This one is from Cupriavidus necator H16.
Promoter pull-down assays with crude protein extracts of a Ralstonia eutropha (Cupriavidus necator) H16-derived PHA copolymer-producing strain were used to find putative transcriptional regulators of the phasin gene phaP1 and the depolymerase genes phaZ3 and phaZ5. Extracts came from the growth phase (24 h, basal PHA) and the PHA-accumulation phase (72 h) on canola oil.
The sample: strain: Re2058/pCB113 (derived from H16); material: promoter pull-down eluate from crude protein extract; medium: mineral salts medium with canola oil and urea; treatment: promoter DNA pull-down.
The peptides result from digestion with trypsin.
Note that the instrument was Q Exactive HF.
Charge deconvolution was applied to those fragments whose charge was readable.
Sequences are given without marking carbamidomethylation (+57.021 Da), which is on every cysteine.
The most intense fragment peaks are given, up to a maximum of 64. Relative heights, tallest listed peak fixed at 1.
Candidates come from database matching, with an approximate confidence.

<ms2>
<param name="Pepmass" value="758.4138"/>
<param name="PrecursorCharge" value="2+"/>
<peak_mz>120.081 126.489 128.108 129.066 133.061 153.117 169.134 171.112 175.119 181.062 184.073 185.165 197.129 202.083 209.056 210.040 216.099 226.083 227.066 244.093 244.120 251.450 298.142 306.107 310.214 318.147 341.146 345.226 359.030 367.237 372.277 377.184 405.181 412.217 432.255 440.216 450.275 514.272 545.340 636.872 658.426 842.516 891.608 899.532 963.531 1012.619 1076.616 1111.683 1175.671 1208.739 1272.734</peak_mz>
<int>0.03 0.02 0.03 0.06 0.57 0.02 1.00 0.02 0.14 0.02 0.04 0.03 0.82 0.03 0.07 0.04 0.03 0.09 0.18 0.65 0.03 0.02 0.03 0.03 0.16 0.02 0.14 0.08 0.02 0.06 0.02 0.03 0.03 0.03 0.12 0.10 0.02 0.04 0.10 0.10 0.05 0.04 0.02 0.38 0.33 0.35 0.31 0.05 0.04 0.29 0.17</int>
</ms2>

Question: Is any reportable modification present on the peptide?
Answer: Yes, the peptide carries oxidation on M7.

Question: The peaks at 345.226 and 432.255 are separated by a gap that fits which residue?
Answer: The residue mass of serine (S) is 87.032, which matches the gap of 87.029.

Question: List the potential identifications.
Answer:
#1 DQPVIGM[Oxidation]TILSGLR	99%

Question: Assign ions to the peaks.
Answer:
* 175.12 = y1
* 216.10 = a2
* 226.08 = b2-H2O
* 227.07 = b2-NH3
* 244.09 = b2
* 310.21 = internal PVI
* 318.15 = internal IGM[Oxidation]
* 341.15 = b3
* 345.23 = y3
* 367.24 = internal PVIG
* 412.22 = a4
* 432.26 = y4
* 440.22 = b4
* 514.27 = internal PVIGM[Oxidation]
* 545.34 = y5
* 636.87 = y12++
* 658.43 = y6
* 842.52 = y8-CH4SO
* 899.53 = y9-CH4SO
* 963.53 = y9
* 1012.62 = y10-CH4SO
* 1076.62 = y10
* 1111.68 = y11-CH4SO
* 1208.74 = y12-CH4SO
* 1272.73 = y12

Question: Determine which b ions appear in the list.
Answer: b2, b3 and b4.